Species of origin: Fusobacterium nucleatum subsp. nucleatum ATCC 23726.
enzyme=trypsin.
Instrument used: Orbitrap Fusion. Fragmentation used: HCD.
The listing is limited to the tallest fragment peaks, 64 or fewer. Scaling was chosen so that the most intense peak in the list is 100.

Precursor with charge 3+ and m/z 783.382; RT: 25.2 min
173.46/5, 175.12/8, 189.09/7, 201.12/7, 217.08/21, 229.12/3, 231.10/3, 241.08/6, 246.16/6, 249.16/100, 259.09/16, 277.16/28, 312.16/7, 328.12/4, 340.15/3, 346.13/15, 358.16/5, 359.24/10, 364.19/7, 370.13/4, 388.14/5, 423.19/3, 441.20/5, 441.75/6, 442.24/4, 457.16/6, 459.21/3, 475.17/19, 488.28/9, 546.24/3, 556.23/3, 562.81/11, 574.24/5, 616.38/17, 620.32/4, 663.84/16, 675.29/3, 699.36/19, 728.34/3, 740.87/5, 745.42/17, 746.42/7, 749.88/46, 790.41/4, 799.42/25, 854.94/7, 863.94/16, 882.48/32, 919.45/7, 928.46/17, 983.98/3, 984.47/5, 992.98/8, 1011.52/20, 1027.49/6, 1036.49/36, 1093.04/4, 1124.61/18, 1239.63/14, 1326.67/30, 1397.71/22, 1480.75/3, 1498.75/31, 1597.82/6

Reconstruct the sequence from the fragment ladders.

The precursor has m/z 783.382 and charge 3+, which gives a neutral mass of 2347.124 Da.

y ladder (C-terminus first), start = water + proton (19.018):
y1 175.12: +156.10 = R
y2 246.16: +71.04 = A
y3 359.24: +113.08 = L/I
y4 488.28: +129.04 = E
y5 616.38: +128.10 = K
y6 745.42: +129.04 = E
y7 882.48: +137.06 = H
y8 1011.52: +129.04 = E
y9 1124.61: +113.09 = L/I
y10 1239.63: +115.02 = D
y11 1326.67: +87.04 = S
y12 1397.71: +71.04 = A
y13 1498.75: +101.04 = T
y14 1597.82: +99.07 = V
Taking the last y ion from MH+ leaves 750.31 = a gap, left open

b ions: N-terminus first, starting mass one proton (1.007):
b2 277.16: +276.15 = a gap that could be L/I + Y
b3 364.19: +87.03 = S

Between the cleavages of b 364.19 and y 1597.82, by the precursor mass: 387.13 = a gap, left open

Together the steps give [276.15]S[387.13]VTASDLEHEKELAR, with each open stretch written as its mass. Any L could be I.

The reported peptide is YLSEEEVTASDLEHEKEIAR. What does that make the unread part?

YL accounts for the 276.15 gap (calc. 276.147).
EEE accounts for the 387.13 gap (calc. 387.128).
Whole peptide: calculated 2347.118 Da, measured 2347.124.

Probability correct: 99%
Matched peaks: 175.12 [y1], 189.09 [SE-CO internal], 201.12 [LS internal], 217.08 [SE internal], 229.12 [EV internal], 231.10 [EE-CO internal], 241.08 [EE-H2O internal], 246.16 [y2], 249.16 [a2], 259.09 [EE internal], 277.16 [b2], 328.12 [SEE-H2O internal], 340.15 [EEV-H2O internal], 346.13 [SEE internal], 358.16 [EEV internal], 359.24 [y3], 364.19 [b3], 370.13 [EEE-H2O internal], 388.14 [EEE internal], 441.75 [y7²⁺], 459.21 [LSEE internal], 488.28 [y4], 562.81 [y9²⁺], 616.38 [y5], 620.32 [y10²⁺], 663.84 [y11²⁺], 699.36 [y12²⁺], 740.87 [y13-H2O²⁺], 745.42 [y6], 749.88 [y13²⁺], 790.41 [y14-H2O²⁺], 799.42 [y14²⁺], 854.94 [y15-H2O²⁺], 863.94 [y15²⁺], 882.48 [y7], 919.45 [y16-H2O²⁺], 928.46 [y16²⁺], 983.98 [y17-H2O²⁺], 984.47 [y17-NH3²⁺], 992.98 [y17²⁺], 1011.52 [y8], 1027.49 [y18-H2O²⁺], 1036.49 [y18²⁺], 1093.04 [y19²⁺], 1124.61 [y9], 1239.63 [y10], 1326.67 [y11], 1397.71 [y12], 1480.75 [y13-H2O], 1498.75 [y13], 1597.82 [y14]